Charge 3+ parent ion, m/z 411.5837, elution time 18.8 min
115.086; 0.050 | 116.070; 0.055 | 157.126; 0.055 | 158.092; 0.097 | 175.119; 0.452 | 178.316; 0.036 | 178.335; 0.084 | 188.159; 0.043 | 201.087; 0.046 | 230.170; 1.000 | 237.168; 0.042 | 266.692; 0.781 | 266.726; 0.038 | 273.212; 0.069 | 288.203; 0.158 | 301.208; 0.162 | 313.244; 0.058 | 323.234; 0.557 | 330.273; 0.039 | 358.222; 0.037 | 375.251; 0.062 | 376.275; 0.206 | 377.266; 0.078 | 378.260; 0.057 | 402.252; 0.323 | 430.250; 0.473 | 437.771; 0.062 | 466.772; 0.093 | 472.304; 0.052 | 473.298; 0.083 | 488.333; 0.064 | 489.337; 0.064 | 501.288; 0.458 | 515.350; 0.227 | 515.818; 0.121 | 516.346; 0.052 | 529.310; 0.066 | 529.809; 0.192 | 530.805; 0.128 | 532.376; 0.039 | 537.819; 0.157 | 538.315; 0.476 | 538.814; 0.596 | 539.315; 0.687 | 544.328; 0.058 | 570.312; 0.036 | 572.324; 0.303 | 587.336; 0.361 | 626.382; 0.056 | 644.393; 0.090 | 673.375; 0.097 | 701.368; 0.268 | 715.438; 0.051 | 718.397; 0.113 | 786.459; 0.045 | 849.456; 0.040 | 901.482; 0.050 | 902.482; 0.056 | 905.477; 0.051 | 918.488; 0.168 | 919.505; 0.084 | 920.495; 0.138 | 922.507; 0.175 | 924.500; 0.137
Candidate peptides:
- [+229.1629]-AEAAEK[+229.1629]R | almost certain
PTMs: a TMT 6/10/11-plex tag on the N-terminus and a TMT 6/10/11-plex tag on K6 | Elemental formula: C47[13C]8H95N13[15N]2O16 | Theoretical neutral mass: 1231.7290 Da | Matched intensity: 45% | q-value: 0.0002 | Neutral mass: 1231.729 Da
Ion assignments: y1-NH3 158.092, y1 175.119, cleaved tag 230.170, y2++ 266.692, a1 273.212, b1 301.208, y4-NH3++ 358.222, y5++ 402.252, b2 430.250, y6++ 466.772, b3 501.288, y2-NH3 515.350, y2 532.376, a4 544.328, b4 572.324, y3-NH3 644.393, a5 673.375, b5 701.368

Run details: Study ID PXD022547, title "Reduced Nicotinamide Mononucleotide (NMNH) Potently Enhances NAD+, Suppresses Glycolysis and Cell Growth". Sample organism: Homo sapiens. Conditions of this sample: material: cultured cells. Digest: trypsin. Acquisition details: instrument Orbitrap Fusion Lumos, fragmentation HCD.